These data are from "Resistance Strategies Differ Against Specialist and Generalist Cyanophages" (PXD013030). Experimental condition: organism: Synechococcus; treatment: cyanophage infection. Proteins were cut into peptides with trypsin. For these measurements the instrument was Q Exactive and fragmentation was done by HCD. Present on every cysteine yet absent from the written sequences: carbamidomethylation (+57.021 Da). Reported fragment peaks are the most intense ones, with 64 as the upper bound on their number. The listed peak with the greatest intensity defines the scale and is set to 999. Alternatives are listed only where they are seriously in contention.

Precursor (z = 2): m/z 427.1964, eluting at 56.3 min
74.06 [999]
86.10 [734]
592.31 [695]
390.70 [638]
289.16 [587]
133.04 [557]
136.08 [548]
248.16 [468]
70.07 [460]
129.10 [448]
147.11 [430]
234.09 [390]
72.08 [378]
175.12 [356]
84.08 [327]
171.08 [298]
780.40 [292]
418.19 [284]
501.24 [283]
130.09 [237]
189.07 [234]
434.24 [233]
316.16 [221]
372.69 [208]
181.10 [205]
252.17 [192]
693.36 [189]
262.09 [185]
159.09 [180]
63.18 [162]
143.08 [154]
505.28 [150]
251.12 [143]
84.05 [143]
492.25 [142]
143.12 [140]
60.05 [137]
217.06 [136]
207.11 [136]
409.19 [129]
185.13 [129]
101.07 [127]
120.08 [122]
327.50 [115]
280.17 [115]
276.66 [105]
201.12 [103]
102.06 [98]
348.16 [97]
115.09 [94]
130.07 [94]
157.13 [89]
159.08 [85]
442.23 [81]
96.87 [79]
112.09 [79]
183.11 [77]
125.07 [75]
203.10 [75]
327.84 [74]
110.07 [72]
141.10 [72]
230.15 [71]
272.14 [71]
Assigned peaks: 147.11 -> y1 +K, 248.16 -> y2 +T, 434.24 -> y3 +W, 505.28 -> y4 +A, 592.31 -> y5 +S, 693.36 -> y6 +T, 262.09 -> b2 +CT, 129.10 -> y1-H2O, 130.09 -> y1-NH3, 230.15 -> y2-H2O, 133.04 -> a1, 234.09 -> a2, 418.19 -> parent-H2O++, 60.05 -> Imm-S, 74.06 -> Imm-T, 84.08 -> Imm-K-NH3, 159.09 -> Imm-W
First choice: CTSAWTK
Match confidence: 0.99
Other possibilities: none
Chemical formula: C36H56N10O12S | Calculated monoisotopic mass: 852.3800 Da | Cleavage: one end was not made by the enzyme